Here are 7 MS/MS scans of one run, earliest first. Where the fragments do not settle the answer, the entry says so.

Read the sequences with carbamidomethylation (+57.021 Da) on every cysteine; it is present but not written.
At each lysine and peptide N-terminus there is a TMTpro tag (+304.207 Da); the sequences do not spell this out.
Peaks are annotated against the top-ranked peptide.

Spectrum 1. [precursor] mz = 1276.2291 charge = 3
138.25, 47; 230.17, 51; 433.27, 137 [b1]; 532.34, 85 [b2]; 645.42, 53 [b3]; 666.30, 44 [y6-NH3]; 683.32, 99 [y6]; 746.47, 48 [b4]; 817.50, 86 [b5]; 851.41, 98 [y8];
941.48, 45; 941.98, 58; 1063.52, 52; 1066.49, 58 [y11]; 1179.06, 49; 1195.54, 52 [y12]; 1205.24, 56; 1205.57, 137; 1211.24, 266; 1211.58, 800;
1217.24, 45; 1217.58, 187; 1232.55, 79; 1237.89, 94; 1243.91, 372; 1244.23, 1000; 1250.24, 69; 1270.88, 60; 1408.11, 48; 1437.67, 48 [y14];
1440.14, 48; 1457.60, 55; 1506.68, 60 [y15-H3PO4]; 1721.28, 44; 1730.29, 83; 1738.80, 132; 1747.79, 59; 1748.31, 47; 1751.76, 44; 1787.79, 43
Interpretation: QVLTAPGS(ph)AGQPRSEDEDS(ph)LEEAGSPAPGPCPR
Probability: 60%
Other candidates: QVLTAPGSAGQPRS(ph)EDEDS(ph)LEEAGSPAPGPCPR [15%]; QVLTAPGS(ph)AGQPRS(ph)EDEDSLEEAGSPAPGPCPR [10%]
The fragments leave the site open.

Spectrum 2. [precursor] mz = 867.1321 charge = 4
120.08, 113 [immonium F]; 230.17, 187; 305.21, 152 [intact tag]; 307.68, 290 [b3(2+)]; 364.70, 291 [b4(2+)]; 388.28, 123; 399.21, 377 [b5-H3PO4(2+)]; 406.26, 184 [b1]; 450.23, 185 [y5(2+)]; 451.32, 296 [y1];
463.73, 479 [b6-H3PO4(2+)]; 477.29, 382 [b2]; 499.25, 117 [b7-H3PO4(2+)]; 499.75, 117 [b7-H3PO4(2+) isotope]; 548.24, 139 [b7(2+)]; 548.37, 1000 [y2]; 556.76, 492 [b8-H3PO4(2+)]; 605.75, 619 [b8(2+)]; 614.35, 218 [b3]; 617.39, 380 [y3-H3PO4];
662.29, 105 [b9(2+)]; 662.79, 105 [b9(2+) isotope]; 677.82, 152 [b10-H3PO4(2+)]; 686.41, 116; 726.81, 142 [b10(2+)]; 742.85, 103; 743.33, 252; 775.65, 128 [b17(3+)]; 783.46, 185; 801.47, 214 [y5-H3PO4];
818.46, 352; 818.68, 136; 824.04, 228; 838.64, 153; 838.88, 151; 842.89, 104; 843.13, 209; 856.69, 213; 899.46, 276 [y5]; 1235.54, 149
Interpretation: TAHNS(ph)EADLEESFNEHELEPSS(ph)PK
Probability: 98%
Chemical formula: C129[13C]14H221N33[15N]4O58P2
Calculated monoisotopic mass: 3464.5308 Da
Cleavages seen: 12 of 23

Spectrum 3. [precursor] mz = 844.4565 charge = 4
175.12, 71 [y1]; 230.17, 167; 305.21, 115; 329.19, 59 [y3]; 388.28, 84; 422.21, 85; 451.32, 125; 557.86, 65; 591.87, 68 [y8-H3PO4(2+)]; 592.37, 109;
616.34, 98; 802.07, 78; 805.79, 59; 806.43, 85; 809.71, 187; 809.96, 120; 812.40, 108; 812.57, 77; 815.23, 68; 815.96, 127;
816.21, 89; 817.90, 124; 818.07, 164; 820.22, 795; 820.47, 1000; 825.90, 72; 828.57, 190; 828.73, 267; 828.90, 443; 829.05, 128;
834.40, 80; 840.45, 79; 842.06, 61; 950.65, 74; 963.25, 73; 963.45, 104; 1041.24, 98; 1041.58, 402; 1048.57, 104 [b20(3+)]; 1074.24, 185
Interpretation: AALKEWNGVVSESDS(ph)PVKRPGR
Probability: 50%

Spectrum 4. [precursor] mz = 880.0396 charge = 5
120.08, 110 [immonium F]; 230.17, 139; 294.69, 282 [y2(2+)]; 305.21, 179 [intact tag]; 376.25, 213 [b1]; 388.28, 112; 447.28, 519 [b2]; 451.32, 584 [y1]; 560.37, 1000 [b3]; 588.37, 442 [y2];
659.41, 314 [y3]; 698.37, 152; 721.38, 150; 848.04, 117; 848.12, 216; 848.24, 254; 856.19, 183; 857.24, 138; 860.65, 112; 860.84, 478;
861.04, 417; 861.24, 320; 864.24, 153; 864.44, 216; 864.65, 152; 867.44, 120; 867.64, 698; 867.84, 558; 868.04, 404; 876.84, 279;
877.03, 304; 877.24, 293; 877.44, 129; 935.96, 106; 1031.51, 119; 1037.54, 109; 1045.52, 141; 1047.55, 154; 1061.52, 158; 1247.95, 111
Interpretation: AAIPPPVYEEQDRPRS(ph)PTGPSNSFLANM(ox)GGTVAHK
Probability: 30%
Other candidates: AAIPPPVY(ph)EEQDRPRSPTGPSNSFLANM(ox)GGTVAHK [10%]; AAIPPPVYEEQDRPRSPTGPSNS(ph)FLANM(ox)GGTVAHK [5%]; AAIPPPVYEEQDRPRSPTGPS(ph)NSFLANM(ox)GGTVAHK [5%]
The fragments leave the site open.

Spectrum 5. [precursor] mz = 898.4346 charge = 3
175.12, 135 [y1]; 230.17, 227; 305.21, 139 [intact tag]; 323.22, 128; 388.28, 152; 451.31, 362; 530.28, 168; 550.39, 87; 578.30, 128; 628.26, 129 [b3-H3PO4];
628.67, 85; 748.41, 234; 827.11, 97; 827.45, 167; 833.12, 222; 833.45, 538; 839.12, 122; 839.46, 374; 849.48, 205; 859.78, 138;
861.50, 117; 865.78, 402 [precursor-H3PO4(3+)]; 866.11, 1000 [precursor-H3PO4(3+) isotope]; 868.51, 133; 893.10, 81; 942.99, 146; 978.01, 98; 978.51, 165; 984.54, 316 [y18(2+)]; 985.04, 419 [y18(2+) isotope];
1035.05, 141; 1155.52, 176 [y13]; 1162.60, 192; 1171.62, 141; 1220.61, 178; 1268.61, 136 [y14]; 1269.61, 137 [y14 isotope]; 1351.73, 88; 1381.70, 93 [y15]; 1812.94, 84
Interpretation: S(ph)SS(ph)PGKLLGSGYGGLTGGSSR
Probability: 40%
Other candidates: SS(ph)S(ph)PGKLLGSGYGGLTGGSSR [40%]; S(ph)S(ph)SPGKLLGSGYGGLTGGSSR [5%]
The fragments leave the site open.

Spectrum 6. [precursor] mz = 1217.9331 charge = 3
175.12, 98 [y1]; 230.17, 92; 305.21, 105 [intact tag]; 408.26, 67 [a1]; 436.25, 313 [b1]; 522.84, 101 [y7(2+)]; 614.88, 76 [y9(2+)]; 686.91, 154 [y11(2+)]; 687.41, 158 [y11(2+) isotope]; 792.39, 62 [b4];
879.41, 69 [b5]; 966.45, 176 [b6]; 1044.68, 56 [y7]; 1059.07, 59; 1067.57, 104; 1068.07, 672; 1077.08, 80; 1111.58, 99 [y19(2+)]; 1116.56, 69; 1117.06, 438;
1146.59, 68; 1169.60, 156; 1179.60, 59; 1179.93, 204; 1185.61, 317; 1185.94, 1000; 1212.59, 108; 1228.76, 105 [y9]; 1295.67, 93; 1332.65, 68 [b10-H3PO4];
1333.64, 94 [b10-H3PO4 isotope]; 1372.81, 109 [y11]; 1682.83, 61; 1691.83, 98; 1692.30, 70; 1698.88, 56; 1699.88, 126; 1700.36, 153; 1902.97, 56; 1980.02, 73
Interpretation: MQNNSSPSIS(ph)PNTSFTSDGSPSPLGGIKR
Probability: 65%
Other candidates: MQNNSSPS(ph)ISPNTSFTSDGSPSPLGGIKR [20%]
The fragments leave the site open.

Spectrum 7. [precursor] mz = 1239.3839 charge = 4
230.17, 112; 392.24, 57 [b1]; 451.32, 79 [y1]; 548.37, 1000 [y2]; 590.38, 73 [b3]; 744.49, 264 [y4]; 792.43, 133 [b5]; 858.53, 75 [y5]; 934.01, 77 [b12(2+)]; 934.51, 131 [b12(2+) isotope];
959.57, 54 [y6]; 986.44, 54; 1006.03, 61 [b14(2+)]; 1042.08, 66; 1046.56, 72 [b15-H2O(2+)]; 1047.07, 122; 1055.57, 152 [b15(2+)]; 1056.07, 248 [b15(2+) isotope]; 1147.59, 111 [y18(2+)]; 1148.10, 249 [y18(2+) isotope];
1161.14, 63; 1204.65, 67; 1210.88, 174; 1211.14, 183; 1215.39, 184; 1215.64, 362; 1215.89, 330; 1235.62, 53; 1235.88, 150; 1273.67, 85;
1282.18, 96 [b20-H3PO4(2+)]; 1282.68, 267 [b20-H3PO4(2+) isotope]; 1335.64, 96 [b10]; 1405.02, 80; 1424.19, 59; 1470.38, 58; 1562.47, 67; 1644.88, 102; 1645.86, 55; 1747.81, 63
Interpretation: SVVSDLEADDVKGSVPLSSS(ph)PPATHFPDETEITNPVPK
Probability: 65%
Other candidates: SVVSDLEADDVKGSVPLS(ph)SSPPATHFPDETEITNPVPK [15%]; SVVSDLEADDVKGSVPLSS(ph)SPPATHFPDETEITNPVPK [10%]
The fragments leave the site open.

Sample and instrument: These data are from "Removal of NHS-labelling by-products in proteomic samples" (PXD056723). Organisms in this study: Homo sapiens and Bos taurus. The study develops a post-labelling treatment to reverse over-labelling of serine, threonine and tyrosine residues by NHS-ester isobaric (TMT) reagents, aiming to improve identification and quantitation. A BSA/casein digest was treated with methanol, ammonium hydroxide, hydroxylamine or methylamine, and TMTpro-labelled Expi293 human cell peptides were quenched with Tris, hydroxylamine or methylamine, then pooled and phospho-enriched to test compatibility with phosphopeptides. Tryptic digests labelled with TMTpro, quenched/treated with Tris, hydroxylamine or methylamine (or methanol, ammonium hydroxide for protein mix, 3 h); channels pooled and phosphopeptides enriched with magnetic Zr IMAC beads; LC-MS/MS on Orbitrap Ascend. Conditions of this sample: strain: Expi293; material: cell line tryptic peptides; treatment: pooled quench conditions; extract: phosphopeptide enriched (Zr IMAC); pooled channels: Tris, hydroxylamine, methylamine quench. Proteolytic enzyme: trypsin. For these measurements the instrument was Orbitrap Ascend and fragmentation was done by HCD.